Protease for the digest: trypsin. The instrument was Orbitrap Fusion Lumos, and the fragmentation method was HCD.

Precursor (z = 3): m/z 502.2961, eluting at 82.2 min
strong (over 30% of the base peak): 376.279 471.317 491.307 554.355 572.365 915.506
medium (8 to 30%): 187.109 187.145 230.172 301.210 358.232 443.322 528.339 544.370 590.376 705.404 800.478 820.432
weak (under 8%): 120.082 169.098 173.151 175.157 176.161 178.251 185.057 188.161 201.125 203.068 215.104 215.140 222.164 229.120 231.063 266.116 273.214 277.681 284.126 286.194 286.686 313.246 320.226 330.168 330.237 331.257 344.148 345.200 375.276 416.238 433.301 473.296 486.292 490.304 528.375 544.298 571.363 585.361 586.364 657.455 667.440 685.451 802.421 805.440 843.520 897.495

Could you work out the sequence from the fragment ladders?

A precursor at m/z 502.2961 with charge 3+ means a neutral mass of 1503.866 Da.

The y ladder begins at 19.018 (water plus a proton) and is read from the C-terminus:
y1 376.279: +357.261 = K(+229.16)
y2 491.307: +115.028 = D
y3 590.376: +99.069 = V
y4 705.404: +115.028 = D
y5 820.432: +115.028 = D
Step from the last y ion to MH+: 684.44 = an unresolved gap

b series read N-terminus first; origin at a proton (1.007):
b1 301.210: +300.203 = A with the terminal +229.16
b2 358.232: +57.022 = G
b3 471.317: +113.085 = L/I
b4 572.365: +101.048 = T
b5 685.451: +113.086 = L/I
b6 800.478: +115.027 = D
b7 915.506: +115.028 = D
From the end of the b ladder to the whole peptide (MH+, less water): 571.36 = an unresolved gap

Assigned peptide (+229.16)-AGITIDDVDK(+229.16), theoretical mass 1503.855 Da. The mass differences alone cannot distinguish L from I.

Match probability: 99%
Fragment annotation:
376.279 y1
491.307 y2
590.376 y3
705.404 y4
820.432 y5
301.210 b1
358.232 b2
471.317 b3
572.365 b4
685.451 b5
800.478 b6
915.506 b7
473.296 y2-18
286.686 y3-18(2+)
802.421 y5-18
554.355 b4-18
667.440 b5-18
897.495 b7-18
273.214 a1
330.237 a2
443.322 a3
544.370 a4
657.455 a5
187.109 int DV-28
187.145 int IT-28
201.125 int ID-28
203.068 int DD-28
215.104 int DV
215.140 int IT
229.120 int ID
231.063 int DD
330.168 int TID
344.148 int IDD
230.172 tag ion